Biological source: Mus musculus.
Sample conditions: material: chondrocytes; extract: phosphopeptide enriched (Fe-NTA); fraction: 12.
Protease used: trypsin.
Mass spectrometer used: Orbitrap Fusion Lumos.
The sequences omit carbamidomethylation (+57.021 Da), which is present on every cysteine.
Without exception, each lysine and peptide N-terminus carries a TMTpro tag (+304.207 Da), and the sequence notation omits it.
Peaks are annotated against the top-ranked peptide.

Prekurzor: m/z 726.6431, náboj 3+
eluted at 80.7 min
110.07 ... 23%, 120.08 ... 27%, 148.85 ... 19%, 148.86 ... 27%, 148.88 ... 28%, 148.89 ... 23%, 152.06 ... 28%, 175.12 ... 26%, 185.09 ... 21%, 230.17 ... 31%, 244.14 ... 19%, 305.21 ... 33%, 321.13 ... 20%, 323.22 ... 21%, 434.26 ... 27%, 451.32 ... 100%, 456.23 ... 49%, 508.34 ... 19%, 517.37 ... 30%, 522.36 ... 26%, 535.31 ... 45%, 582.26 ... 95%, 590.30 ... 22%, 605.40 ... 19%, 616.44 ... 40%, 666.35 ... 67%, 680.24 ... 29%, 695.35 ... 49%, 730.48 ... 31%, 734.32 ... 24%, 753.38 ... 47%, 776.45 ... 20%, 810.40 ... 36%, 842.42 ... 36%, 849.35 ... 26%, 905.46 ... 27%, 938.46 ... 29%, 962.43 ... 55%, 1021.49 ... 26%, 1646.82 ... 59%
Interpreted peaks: imm F at 120.08 | y1 at 175.12 | y2-H3PO4 at 244.14 | intact tag at 305.21 | b1 at 434.26 | b2 at 535.31 | b3 at 666.35 | y6-H3PO4 at 680.24 | b4 at 753.38 | b5 at 810.40 | b6 at 938.46 | b7-H2O at 1021.49
Likeliest peptide: ETMSGQTTFLGS[Phospho]PDS[Phospho]R
Assignment confidence: 0.95
Other possibilities: n/a
PTMs: phosphorylation on S12 and phosphorylation on S15
Mass error: +0.0 ppm
Share of listed intensity explained: 30%
Bonds covered: 7 of 15
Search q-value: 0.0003
Residues whose order the peaks leave open: T7-S15